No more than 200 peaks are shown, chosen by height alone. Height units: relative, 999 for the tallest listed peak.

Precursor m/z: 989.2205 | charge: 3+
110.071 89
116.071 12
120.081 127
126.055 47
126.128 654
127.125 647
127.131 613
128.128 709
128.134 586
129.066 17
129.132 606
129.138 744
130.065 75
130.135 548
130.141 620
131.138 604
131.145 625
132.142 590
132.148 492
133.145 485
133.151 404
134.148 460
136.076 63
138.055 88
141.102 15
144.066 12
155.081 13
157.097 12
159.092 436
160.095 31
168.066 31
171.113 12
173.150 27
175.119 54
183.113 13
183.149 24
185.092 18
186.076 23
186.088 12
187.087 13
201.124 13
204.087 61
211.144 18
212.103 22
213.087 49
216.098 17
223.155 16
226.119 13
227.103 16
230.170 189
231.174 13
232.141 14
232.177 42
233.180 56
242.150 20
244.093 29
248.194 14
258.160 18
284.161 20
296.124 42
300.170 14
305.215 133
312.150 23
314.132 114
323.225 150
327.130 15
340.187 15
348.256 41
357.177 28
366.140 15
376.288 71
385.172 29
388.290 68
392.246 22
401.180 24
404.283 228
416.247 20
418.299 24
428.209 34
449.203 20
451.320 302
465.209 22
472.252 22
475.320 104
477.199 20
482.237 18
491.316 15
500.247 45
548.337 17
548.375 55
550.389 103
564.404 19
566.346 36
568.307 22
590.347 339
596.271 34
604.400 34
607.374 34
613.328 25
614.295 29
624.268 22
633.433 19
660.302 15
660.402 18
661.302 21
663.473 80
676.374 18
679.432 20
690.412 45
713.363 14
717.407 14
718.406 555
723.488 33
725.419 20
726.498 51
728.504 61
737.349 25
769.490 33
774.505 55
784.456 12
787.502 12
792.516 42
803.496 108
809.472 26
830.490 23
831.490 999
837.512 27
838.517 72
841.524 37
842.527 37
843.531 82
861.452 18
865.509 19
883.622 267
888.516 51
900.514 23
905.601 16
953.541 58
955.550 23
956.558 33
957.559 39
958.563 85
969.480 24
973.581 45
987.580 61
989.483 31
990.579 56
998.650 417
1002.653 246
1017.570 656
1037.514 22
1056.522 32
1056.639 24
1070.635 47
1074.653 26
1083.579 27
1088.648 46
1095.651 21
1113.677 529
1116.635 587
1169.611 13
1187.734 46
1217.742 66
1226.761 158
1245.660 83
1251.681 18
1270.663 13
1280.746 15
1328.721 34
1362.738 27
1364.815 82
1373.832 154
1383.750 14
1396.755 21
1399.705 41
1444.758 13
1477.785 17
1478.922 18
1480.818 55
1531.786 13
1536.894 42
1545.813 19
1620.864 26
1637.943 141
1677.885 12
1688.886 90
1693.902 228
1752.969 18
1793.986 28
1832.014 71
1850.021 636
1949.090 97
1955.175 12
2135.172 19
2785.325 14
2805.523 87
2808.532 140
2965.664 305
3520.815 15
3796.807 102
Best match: [+304.2071]-VADQLWVPDTYFLN[+0.9840]DK[+304.2071]K[+304.2071]
Confidence in the match: confident
Calculated mass: 2964.6418 Da
Precursor mass error: -0.7 ppm
Matched intensity: 77%
Cleavages seen: 16 of 16
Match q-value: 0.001
Stretches of unproven order: none
Explained peaks: 120.081 = immonium F | 126.128 = reporter | 127.125 = reporter | 127.131 = reporter | 128.128 = reporter | 128.134 = reporter | 129.132 = reporter | 129.138 = reporter | 130.135 = reporter | 130.141 = reporter | 131.138 = reporter | 131.145 = reporter | 132.142 = reporter | 132.148 = reporter | 133.145 = reporter | 133.151 = reporter | 134.148 = reporter | 136.076 = immonium Y | 159.092 = immonium W | 160.095 = immonium W M+1 | 185.092 = int PD-CO | 213.087 = int PD | 216.098 = int DQ-CO | 242.150 = int QL | 244.093 = int DQ | 296.124 = int PDT-H2O | 300.170 = int LW | 305.215 = tag ion | 314.132 = int PDT | 357.177 = int DQL | 376.288 = a1+ | 404.283 = b1+ | 451.320 = y1+ | 475.320 = b2+ | 477.199 = int PDTY | 491.316 = y3-NH3++ | 548.337 = y4-H2O++ | 590.347 = b3+ | 624.268 = int PDTYF | 690.412 = a4+ | 718.406 = b4+ | 737.349 = int PDTYFL | 803.496 = a5+ | 831.490 = b5+ | 883.622 = y2+ | 998.650 = y3+ | 1017.570 = b6+ | 1088.648 = a7+ | 1113.677 = y4+ | 1116.635 = b7+ | 1226.761 = y5+ | 1328.721 = b9+ | 1373.832 = y6+ | 1536.894 = y7+ | 1637.943 = y8+ | 1752.969 = y9+ | 1832.014 = y10-H2O+ | 1850.021 = y10+ | 1949.090 = y11+ | 2135.172 = y12+ | 2965.664 = p+

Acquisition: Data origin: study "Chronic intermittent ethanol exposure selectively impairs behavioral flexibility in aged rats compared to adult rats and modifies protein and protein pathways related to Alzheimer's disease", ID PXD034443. Taxonomy: Rattus norvegicus. Sample details: material: hippocampus; time: young adult (8 weeks old at start); tmt mix: ethanol gavage and water gavage rats; fraction: 6. The protease used was trypsin. Source instrument: Q Exactive HF.